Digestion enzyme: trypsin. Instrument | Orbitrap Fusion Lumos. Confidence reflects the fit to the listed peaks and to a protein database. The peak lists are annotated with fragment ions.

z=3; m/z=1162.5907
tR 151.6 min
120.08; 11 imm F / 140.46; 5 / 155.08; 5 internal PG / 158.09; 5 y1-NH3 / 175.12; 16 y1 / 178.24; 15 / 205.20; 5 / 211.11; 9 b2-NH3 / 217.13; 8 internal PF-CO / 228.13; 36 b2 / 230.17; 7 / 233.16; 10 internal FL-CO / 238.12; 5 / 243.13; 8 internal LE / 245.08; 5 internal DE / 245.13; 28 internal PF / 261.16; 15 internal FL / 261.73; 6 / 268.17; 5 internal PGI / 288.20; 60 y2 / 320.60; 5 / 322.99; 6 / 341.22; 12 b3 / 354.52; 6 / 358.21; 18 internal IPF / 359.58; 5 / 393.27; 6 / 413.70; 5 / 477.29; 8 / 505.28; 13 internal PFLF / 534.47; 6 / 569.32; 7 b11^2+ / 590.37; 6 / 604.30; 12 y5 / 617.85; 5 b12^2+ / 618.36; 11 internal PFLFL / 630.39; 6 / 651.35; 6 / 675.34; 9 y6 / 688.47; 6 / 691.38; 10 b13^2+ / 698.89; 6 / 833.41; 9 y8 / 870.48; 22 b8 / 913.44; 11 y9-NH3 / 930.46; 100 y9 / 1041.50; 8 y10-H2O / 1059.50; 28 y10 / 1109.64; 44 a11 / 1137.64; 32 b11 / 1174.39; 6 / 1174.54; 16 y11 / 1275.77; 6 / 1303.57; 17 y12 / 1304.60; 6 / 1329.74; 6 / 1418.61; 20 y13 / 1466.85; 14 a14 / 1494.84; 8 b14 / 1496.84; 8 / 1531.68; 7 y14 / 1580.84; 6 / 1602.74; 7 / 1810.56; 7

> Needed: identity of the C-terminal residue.
R, arginine.

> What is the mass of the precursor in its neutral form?
3484.750 Da, from (m/z − 1.00728) × 3.

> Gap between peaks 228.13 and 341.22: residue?
The residue mass of leucine or isoleucine (L/I) is 113.08, which matches the gap of 113.09.

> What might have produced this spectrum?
{"VQLSQGTRPGIPFLFLEALDEDEPGTANSDLR": "99%"}

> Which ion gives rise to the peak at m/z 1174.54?
The identity of the m/z 1174.54 peak is y11: the last 11 residues (DEPGTANSDLR), charge 1+.